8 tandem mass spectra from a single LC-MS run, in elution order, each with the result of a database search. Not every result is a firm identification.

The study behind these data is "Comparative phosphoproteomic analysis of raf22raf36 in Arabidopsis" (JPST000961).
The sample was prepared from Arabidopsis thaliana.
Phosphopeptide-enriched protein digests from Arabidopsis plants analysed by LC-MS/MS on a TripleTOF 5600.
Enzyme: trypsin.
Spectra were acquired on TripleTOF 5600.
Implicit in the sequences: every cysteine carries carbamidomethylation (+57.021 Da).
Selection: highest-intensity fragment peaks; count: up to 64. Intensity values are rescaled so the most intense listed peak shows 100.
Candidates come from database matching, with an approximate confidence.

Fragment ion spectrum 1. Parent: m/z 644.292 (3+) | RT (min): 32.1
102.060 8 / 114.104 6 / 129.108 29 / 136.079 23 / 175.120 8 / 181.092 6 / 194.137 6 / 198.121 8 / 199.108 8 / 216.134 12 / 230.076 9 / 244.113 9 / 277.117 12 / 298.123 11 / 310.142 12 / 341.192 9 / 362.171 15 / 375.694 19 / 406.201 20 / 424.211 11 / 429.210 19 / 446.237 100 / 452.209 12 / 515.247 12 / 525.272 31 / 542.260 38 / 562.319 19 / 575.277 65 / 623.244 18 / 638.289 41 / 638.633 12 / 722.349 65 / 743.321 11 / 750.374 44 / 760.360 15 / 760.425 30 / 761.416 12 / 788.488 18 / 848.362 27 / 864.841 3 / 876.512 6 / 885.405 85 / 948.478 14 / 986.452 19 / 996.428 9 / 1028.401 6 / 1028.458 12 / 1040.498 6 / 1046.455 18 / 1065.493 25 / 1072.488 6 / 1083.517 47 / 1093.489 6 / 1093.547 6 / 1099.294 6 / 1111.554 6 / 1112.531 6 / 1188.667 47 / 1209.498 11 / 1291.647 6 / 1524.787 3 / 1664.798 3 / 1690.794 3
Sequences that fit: {"SKT(ph)PEPQPTYFEPSSR": 0.95}
Calculated mass: 1929.8510 Da
Neutral mass: 1929.854 Da
Peak annotations: 175.120 = y1 +R | 446.237 = y4 +PSS | 575.277 = y5 +E | 722.349 = y6 +F | 885.405 = y7 +Y | 986.452 = y8 +T | 1083.517 = y9 +P | 542.260 = y9^2 | 216.134 = b2 +SK | 623.244 = b5 +T(ph)PE | 848.362 = b7 +PQ | 1046.455 = b9 +PT | 743.321 = b12^2 +YFE | 429.210 = y4-17 | 1065.493 = y9-18 | 198.121 = b2-18 | 199.108 = b2-17 | 525.272 = b5-98 | 750.374 = b7-98 | 375.694 = b7-98^2 | 948.478 = b9-98 | 1028.458 = b9-18 | 1111.554 = b10-98 | 638.289 = parent-18^3 | 277.117 = int. FE | 362.171 = int. PTY

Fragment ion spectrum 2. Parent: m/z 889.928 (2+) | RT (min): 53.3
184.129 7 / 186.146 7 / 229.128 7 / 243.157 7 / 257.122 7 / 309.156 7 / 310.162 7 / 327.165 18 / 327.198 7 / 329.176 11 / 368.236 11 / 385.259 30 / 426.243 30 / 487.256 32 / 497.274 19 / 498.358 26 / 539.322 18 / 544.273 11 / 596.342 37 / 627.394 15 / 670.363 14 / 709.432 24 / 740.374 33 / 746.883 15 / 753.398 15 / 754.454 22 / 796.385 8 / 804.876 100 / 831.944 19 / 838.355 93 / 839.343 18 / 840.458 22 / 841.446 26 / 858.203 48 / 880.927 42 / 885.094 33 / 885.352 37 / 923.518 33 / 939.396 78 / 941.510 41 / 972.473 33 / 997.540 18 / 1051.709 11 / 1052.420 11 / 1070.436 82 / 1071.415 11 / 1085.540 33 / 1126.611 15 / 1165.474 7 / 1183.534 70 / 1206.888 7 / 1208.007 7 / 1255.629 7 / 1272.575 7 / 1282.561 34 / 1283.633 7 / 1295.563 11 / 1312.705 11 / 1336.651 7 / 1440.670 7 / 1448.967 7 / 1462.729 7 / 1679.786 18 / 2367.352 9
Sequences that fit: {"VAPTQVLMTPSS(ph)PQSR": 0.75, "VAPTQVLMTPS(ph)SPQSR": 0.20}
Positional isomers that this scan does not fully resolve.
Neutral mass: 1777.841 Da
Peak annotations (best match): 487.256 = y4 | 838.355 = y7 +PSS(ph) | 939.396 = y8 +T | 1070.436 = y9 +M | 1183.534 = y10 +L | 1282.561 = y11 +V | 804.876 = y14^2 +PTQ | 1679.786 = y15 +A | 497.274 = b5 | 596.342 = b6 +V | 709.432 = b7 +L | 840.458 = b8 +M | 941.510 = b9 +T | 740.374 = y7-98 | 972.473 = y9-98 | 1052.420 = y9-18 | 1085.540 = y10-98 | 923.518 = b9-18 | 880.927 = parent-18^2 | 309.156 = int. PTQ-18 | 327.165 = int. PTQ | 539.322 = int. PTQVL | 670.363 = int. PTQVLM

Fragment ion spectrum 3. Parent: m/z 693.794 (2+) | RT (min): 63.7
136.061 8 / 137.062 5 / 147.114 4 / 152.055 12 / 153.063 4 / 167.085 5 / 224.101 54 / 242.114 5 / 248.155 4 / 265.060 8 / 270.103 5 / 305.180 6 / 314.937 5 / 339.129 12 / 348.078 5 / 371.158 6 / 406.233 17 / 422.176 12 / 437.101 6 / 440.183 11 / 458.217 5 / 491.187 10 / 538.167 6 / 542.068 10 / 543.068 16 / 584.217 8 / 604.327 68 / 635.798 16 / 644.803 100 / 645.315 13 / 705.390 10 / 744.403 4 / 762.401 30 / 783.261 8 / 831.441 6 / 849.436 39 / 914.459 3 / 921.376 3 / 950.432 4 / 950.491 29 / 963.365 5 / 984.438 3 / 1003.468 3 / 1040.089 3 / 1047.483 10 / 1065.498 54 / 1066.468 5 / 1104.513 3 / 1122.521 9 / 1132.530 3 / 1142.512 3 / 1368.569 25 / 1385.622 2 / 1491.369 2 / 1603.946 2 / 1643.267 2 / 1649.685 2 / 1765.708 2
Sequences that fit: {"S(ph)PGDTSGTPTTGTK": 0.99}
Calculated mass: 1385.5712 Da
Neutral mass: 1385.573 Da
Peak annotations: 147.114 = y1 +K | 305.180 = y3 +GT | 406.233 = y4 +T | 604.327 = y6 +PT | 705.390 = y7 +T | 762.401 = y8 +G | 849.436 = y9 +S | 950.491 = y10 +T | 1065.498 = y11 +D | 1122.521 = y12 +G | 265.060 = b2 +S(ph)P | 437.101 = b4 +GD | 538.167 = b5 +T | 783.261 = b8 +SGT | 744.403 = y8-18 | 831.441 = y9-18 | 1047.483 = y11-18 | 1104.513 = y12-18 | 167.085 = b2-98 | 224.101 = b3-98 | 339.129 = b4-98 | 440.183 = b5-98 | 963.365 = b10-18 | 984.438 = b11-98 | 1142.512 = b13-98 | 644.803 = parent-98^2 | 371.158 = int. PGDT

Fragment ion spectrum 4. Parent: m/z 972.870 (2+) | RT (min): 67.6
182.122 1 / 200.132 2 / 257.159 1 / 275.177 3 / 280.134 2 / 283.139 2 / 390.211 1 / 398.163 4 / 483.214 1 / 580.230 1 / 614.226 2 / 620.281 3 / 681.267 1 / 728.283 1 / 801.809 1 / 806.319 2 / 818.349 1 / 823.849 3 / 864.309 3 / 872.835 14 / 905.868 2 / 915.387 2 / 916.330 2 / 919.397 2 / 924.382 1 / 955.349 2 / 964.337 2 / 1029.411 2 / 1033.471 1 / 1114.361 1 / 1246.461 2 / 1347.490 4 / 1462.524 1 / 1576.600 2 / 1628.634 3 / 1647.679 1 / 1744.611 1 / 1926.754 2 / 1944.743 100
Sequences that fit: {"EAPANDTDNTS(ph)ETEDQK": 0.80, "EAPANDTDNTSET(ph)EDQK": 0.10}
Positional isomers that this scan does not fully resolve.
Neutral mass: 1943.725 Da
Peak annotations (best match): 620.281 = y5 | 916.330 = y7 +S(ph)E | 1246.461 = y10 +DNT | 1347.490 = y11 +T | 1462.524 = y12 +D | 872.835 = y15^2 +PAN | 483.214 = b5 | 1029.411 = b10 | 257.159 = y2-18 | 818.349 = y7-98 | 919.397 = y8-98 | 823.849 = y15-98^2 | 864.309 = y15-17^2 | 280.134 = b3-18 | 580.230 = b6-18 | 1944.743 = parent | 283.139 = int. PAN

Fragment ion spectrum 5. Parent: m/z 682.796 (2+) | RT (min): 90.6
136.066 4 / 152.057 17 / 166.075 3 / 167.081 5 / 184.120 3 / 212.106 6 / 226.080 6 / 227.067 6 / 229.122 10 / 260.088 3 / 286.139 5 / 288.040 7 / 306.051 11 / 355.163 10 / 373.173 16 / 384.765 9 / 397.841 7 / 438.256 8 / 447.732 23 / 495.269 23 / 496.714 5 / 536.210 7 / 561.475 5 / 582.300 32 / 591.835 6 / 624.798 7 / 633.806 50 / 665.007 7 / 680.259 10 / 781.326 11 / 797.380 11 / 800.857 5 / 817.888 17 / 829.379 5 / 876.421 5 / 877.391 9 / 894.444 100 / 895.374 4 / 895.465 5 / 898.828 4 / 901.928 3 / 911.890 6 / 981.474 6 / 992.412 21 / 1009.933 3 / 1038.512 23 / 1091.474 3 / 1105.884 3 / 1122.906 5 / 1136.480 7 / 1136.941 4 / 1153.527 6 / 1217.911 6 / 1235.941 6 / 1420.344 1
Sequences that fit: {"LDGSPNTSGPPS(ph)R": 0.98}
Calculated mass: 1363.5769 Da
Neutral mass: 1363.577 Da
Peak annotations: 781.326 = y7 | 895.374 = y8 +N | 992.412 = y9 +P | 496.714 = y9^2 | 1136.480 = y11 +GS | 229.122 = b2 +LD | 286.139 = b3 +G | 373.173 = b4 +S | 829.379 = b9 | 495.269 = y5-98 | 582.300 = y6-98 | 797.380 = y8-98 | 894.444 = y9-98 | 447.732 = y9-98^2 | 981.474 = y10-98 | 1038.512 = y11-98 | 1153.527 = y12-98 | 355.163 = b4-18 | 633.806 = parent-98^2 | 212.106 = int. PN | 260.088 = int. DGS

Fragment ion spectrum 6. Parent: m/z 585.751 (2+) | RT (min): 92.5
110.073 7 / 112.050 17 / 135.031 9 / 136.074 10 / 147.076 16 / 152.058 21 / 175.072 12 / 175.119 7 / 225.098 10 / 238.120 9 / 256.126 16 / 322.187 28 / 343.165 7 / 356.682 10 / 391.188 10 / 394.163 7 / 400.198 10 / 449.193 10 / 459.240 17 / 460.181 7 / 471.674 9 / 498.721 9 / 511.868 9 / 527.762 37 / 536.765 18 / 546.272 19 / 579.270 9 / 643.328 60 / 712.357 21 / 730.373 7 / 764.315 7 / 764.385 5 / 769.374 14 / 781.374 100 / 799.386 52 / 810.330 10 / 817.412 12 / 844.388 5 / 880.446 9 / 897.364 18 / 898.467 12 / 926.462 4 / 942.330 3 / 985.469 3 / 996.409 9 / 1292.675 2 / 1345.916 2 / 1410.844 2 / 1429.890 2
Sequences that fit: {"SSVSS(ph)PSHFR": 0.99}
Calculated mass: 1169.4867 Da
Neutral mass: 1169.487 Da
Peak annotations: 175.119 = y1 +R | 322.187 = y2 +F | 459.240 = y3 +H | 546.272 = y4 +S | 643.328 = y5 +P | 810.330 = y6 +S(ph) | 897.364 = y7 +S | 449.193 = y7^2 | 498.721 = y8^2 +V | 175.072 = b2 +SS | 712.357 = y6-98 | 356.682 = y6-98^2 | 799.386 = y7-98 | 400.198 = y7-98^2 | 898.467 = y8-98 | 985.469 = y9-98 | 256.126 = b3-18 | 343.165 = b4-18 | 147.076 = a2 | 536.765 = parent-98^2 | 225.098 = int. SH | 110.073 = immonium H

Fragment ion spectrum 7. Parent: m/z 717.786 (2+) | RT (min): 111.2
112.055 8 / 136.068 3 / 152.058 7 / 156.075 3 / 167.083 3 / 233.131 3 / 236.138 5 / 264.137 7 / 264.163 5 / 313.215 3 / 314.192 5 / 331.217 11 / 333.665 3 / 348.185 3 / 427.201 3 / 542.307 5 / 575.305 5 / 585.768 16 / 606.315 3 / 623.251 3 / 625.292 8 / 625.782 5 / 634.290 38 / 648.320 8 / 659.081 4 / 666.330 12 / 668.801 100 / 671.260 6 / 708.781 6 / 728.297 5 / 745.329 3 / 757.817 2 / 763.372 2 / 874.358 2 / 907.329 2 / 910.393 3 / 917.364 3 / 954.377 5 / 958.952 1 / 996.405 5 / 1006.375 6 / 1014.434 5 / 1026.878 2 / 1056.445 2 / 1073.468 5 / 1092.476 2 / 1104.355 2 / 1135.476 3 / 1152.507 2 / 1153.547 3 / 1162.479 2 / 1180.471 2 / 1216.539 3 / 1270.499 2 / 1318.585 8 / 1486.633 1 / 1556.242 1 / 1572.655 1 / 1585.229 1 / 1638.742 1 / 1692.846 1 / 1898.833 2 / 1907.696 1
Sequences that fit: {"S(ph)PPYEDGYDRR": 0.99}
Calculated mass: 1433.5613 Da
Neutral mass: 1433.557 Da
Peak annotations: 331.217 = y2 +RR | 666.330 = y5 +GYD | 333.665 = y5^2 | 910.393 = y7 +ED | 1073.468 = y8 +Y | 585.768 = y9^2 +P | 634.290 = y10^2 +P | 1104.355 = b9 | 314.192 = y2-17 | 648.320 = y5-18 | 1056.445 = y8-17 | 1152.507 = y9-18 | 625.292 = y10-18^2 | 625.782 = y10-17^2 | 167.083 = b2-98 | 264.137 = b3-98 | 427.201 = b4-98 | 671.260 = b6-98 | 728.297 = b7-98 | 1006.375 = b9-98 | 1162.479 = b10-98 | 668.801 = parent-98^2 | 708.781 = parent-18^2

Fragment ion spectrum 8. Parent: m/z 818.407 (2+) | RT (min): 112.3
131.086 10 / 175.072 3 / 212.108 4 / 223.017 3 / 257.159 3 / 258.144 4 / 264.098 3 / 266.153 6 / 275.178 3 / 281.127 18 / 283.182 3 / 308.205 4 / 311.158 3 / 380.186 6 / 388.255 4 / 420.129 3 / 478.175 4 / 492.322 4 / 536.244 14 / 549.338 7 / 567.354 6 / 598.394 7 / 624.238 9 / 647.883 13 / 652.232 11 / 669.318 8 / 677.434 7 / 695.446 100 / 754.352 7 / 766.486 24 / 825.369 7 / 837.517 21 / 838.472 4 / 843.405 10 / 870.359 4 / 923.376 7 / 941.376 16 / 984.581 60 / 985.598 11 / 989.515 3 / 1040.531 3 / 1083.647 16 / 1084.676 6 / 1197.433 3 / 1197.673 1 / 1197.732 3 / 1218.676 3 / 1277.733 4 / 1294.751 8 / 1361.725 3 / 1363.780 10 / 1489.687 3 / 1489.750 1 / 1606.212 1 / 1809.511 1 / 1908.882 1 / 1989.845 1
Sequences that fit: {"SSS(ph)PNVFAAPPILQK": 0.95}
Calculated mass: 1634.8069 Da
Neutral mass: 1634.799 Da
Peak annotations: 388.255 = y3 +LQK | 598.394 = y5 +PI | 695.446 = y6 +P | 766.486 = y7 +A | 837.517 = y8 +A | 984.581 = y9 +F | 1083.647 = y10 +V | 1294.751 = y12 +PN | 647.883 = y12^2 | 175.072 = b2 +SS | 652.232 = b6 | 941.376 = b9 +FAA | 1489.687 = b14 | 257.159 = y2-18 | 258.144 = y2-17 | 1277.733 = y12-17 | 1363.780 = y13-98 | 843.405 = b9-98 | 923.376 = b9-18 | 624.238 = a6 | 549.338 = int. PPILQ